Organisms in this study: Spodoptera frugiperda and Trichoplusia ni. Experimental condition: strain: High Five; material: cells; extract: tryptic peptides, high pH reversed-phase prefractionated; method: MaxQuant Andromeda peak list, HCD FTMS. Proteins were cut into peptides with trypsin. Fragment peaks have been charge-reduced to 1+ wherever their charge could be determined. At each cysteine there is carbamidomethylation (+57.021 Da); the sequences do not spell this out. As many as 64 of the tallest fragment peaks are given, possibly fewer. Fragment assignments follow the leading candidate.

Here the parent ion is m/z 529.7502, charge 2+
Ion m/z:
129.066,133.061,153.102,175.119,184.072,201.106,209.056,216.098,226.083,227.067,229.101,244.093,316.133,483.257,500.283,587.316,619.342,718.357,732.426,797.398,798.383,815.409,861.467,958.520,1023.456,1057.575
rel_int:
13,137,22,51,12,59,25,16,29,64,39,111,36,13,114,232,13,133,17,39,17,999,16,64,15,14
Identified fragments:
175.12,y1 +R
500.28,y4 +PLD
587.32,y5 +S
718.36,y6 +M
815.41,y7 +P
244.09,b2 +DQ
483.26,y4-NH3
797.40,y7-H2O
798.38,y7-NH3
226.08,b2-H2O
227.07,b2-NH3
216.10,a2
201.11,PM-CO internal
229.10,PM internal
316.13,PMS internal
Candidate: DQPMSPLDR
Est. probability: 0.99
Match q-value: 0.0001; Observed mass: 1057.486 Da; Residues the ladder does not order: D1-Q2, P6-D8